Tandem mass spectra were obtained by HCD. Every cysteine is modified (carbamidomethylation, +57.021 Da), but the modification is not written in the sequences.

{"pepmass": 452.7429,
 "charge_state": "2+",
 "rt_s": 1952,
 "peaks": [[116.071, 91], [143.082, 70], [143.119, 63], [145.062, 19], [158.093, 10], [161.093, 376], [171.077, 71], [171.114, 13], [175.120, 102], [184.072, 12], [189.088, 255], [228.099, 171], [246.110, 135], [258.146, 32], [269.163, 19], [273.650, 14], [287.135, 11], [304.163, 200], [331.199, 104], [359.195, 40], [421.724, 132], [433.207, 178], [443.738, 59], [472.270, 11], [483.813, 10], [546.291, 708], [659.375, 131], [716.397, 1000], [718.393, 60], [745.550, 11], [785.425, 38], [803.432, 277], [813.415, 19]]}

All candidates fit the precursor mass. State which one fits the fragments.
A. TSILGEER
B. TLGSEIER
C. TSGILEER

Choose C, TSGILEER. Matched b and y ions stand at 7 for A, 6 for B and 11 for C.

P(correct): 0.99
Fragment matches:
143.119	internal GI-CO
145.062	internal SG
158.093	y1-NH3
161.093	a2
171.077	b2-H2O
171.114	internal GI
175.120	y1
189.088	b2
228.099	b3-H2O
246.110	b3
258.146	internal SGI
273.650	y4(2+)
287.135	y2-NH3
304.163	y2
331.199	a4
359.195	b4
433.207	y3
443.738	p-H2O(2+)
546.291	y4
659.375	y5
716.397	y6
785.425	y7-H2O
803.432	y7